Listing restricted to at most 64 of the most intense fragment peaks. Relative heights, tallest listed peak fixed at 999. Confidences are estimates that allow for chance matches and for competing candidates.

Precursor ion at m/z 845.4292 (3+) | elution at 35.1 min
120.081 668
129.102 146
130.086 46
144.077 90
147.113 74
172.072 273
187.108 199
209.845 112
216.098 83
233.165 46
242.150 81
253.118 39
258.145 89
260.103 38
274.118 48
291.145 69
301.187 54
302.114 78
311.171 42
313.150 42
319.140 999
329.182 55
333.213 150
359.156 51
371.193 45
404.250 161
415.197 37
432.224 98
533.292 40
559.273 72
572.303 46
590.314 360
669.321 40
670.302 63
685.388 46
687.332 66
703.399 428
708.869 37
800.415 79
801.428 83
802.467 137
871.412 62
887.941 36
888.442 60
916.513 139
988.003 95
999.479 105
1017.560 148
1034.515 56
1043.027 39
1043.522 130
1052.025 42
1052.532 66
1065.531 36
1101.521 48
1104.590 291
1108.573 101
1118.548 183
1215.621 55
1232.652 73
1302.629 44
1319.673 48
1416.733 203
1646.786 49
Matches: {"NGFIQSLKDDPSQSTNVLGEAK[+58.0055]K": "75%"}
Observed mass: 2533.266 Da
Peak identities: 147.113 is y1+ | 333.213 is y2+ | 404.250 is y3+ | 533.292 is y4+ | 590.314 is y5+ | 703.399 is y6+ | 802.467 is y7+ | 916.513 is y8+ | 1017.560 is y9+ | 1104.590 is y10+ | 1232.652 is y11+ | 1319.673 is y12+ | 1416.733 is y13+ | 708.869 is y13++ | 1646.786 is y15+ | 887.941 is y16++ | 988.003 is y18++ | 1052.025 is y19++ | 1108.573 is y20++ | 172.072 is b2+ | 319.140 is b3+ | 432.224 is b4+ | 1118.548 is b10+ | 1302.629 is b12+ | 129.102 is y1-H2O+ | 130.086 is y1-NH3+ | 258.145 is y4-H2O++ | 572.303 is y5-H2O+ | 685.388 is y6-H2O+ | 1043.027 is y19-H2O++ | 1043.522 is y19-NH3++ | 302.114 is b3-NH3+ | 415.197 is b4-NH3+ | 144.077 is a2+ | 291.145 is a3+ | 216.098 is int QS | 242.150 is int IQ | 311.171 is int IQS-H2O | 313.150 is int PSQ | 329.182 is int IQS | 359.156 is int KDD | 371.193 is int LGEA | 120.081 is immonium F | 888.442 is y16++ isotope | 1052.532 is y19++ isotope

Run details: Species in the dataset: Caenorhabditis elegans and Homo sapiens. The peptides come from proteins digested with trypsin. Method used for fragmentation: HCD.